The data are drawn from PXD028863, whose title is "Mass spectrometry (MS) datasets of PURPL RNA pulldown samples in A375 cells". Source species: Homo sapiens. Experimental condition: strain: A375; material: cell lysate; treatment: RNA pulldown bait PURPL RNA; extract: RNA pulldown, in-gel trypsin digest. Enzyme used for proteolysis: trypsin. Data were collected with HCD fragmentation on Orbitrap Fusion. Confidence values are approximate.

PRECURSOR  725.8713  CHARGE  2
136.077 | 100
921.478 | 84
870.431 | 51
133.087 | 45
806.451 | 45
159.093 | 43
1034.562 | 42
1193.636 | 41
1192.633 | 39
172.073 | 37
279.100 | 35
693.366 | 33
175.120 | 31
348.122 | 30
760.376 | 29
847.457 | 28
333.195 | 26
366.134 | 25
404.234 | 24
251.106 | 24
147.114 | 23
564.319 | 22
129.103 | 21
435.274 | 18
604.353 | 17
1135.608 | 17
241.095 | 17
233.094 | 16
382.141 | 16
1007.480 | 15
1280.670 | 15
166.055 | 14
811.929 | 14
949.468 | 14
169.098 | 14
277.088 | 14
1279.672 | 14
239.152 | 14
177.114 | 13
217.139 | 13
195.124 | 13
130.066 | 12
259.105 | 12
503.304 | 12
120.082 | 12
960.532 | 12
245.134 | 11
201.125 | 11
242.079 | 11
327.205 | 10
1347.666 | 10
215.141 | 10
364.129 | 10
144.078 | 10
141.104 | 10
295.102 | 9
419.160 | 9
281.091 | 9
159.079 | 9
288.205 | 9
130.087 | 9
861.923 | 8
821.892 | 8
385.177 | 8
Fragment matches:
y1 +R: 175.12
y2 +L: 288.21
y3 +F: 435.27
y4 +E: 564.32
y5 +E: 693.37
y6 +L: 806.45
y7 +D: 921.48
y8 +L: 1034.56
y9 +T: 1135.61
y10 +G: 1192.63
y11 +S: 1279.67
b2 +NG: 172.07
b3 +S: 259.11
b3-H2O: 241.10
b3-NH3: 242.08
a2: 144.08
imm. F: 120.08
y10 isotope: 1193.64
y11 isotope: 1280.67
Ranking:
1) NGSGTLDLEEFLR (almost certain, 99%)
PTMs: none
Elemental formula: C62H99N17O23
Theoretical neutral mass: 1449.7100 Da
Precursor error: +12.5 ppm
Intensity explained: 37%
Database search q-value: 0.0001
Protein: Calcyphosin (CAPS, Q13938)
Measured neutral mass: 1449.728 Da
Order not shown by the fragments: N1-G2